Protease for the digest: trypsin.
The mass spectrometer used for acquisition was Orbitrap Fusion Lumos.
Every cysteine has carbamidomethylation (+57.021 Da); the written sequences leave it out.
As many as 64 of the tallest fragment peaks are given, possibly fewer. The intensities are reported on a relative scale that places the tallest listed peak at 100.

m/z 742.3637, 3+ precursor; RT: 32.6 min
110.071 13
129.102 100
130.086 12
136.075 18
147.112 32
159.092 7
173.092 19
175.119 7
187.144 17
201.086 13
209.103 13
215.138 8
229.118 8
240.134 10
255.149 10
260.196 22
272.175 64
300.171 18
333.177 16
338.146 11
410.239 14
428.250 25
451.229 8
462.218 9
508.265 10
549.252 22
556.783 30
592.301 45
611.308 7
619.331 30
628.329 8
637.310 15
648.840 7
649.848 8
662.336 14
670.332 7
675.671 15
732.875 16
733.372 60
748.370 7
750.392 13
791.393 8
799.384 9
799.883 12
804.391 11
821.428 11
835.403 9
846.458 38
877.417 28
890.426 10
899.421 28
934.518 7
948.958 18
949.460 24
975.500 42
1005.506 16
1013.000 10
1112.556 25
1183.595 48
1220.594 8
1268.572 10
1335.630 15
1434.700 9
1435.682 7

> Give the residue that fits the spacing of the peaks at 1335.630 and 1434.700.
The gap amounts to 99.070; the matching residue is valine (V) at residue mass 99.068.

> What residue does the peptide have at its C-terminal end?
Lysine (K).

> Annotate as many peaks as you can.
129.102 → y1-H2O
130.086 → y1-NH3
136.075 → imm(Y)
147.112 → y1
173.092 → a2
201.086 → b2
260.196 → y2
410.239 → b4-H2O
428.250 → b4
611.308 → b6-NH3
619.331 → y5
628.329 → b6
675.671 → y17+++
748.370 → y6
791.393 → b7
799.384 → y13++
799.883 → y13++ isotope
877.417 → y7
890.426 → y15-H2O++
899.421 → y15++
948.958 → y16++
949.460 → y16++ isotope
1013.000 → y17++
1220.594 → b11
1335.630 → y11
1434.700 → y12

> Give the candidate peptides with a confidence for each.
AEKVEAYVDNTKEEPMMLK
Conf.: very strong
Other candidates: -
Likely co-fragmented peptide: WIAHEIAISEGEK, 2+, precursor 741.88. Ions: b2 300.171, y3 333.177, y4 462.218, b4 508.265, y5 549.252, b5 637.310, y6 662.336, y7 733.372, b6 750.392, b7 821.428, y8 846.458, b8 934.518, y9 975.500, y10 1112.556, y11 1183.595